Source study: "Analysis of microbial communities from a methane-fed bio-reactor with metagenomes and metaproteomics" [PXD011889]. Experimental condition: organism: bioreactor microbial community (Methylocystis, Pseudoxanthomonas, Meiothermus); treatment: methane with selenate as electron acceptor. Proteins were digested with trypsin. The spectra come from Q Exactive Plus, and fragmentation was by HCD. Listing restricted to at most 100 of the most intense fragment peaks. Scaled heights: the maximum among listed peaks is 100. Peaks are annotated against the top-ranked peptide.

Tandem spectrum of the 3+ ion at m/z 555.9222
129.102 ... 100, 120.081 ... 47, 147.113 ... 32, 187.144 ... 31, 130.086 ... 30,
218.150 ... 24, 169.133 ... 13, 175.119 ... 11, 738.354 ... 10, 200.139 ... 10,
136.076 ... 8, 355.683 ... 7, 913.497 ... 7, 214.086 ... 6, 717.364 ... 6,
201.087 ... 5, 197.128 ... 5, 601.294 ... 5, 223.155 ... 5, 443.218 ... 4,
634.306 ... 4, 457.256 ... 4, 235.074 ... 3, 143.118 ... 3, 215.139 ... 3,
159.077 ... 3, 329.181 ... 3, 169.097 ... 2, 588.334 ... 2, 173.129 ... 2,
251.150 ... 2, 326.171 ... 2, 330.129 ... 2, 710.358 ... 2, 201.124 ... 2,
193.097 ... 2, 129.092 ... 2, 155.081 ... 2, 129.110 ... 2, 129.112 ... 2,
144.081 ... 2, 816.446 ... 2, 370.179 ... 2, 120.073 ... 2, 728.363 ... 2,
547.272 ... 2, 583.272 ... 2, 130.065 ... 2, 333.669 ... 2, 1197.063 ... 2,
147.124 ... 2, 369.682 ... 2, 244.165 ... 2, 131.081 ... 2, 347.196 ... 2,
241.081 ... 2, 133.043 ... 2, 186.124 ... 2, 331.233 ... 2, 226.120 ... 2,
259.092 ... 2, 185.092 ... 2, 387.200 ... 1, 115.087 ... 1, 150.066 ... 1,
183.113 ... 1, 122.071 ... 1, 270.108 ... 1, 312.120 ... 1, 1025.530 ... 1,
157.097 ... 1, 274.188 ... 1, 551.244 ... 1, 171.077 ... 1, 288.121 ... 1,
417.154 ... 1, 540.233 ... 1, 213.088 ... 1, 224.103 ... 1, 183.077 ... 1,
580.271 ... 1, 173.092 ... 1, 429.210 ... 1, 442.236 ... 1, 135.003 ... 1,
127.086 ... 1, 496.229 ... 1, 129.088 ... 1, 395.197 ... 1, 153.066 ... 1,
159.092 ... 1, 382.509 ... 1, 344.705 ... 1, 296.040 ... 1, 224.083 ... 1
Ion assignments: 129.102 = y_1-H2O+, 120.081 = imm(F), 147.113 = y_1+, 187.144 = a_2+, 130.086 = y_1-NH3+, 218.150 = y_2+, 738.354 = b_6+, 200.139 = y_2-H2O+, 201.087 = int(AE), 197.128 = b_2-H2O+, 601.294 = b_5+, 443.218 = b_7++, 634.306 = y_6+, 235.074 = int(M[+15.9949]S), 215.139 = b_2+, 159.077 = int(SA), 329.181 = y_3-H2O+, 330.129 = int(AEE), 710.358 = a_6+, 201.124 = y_2-NH3+, 129.112 = imm(R), 547.272 = y_5+, 369.682 = b_6++, 131.081 = int(SA-CO), 347.196 = y_3+, 241.081 = int(EE-H2O), 259.092 = int(EE), 270.108 = int(SAE-H2O), 312.120 = int(AEE-H2O), 551.244 = b_9-H2O++, 288.121 = int(SAE), 183.077 = int(AE-H2O), 173.092 = int(AE-CO)
Match: TLDRDHFM[+15.9949]SAEEAK (high, 99%)
Mods: oxidation on M8
Calculated mass: 1664.7464 Da
Explained intensity: 70%
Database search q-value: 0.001
Protein match: ATP-dependent Clp protease proteolytic subunit (clpP, A0A9W6GSI5)
Position in protein: 177-190
Residues the ladder does not order: T1-L2, D3-D5, A10-E11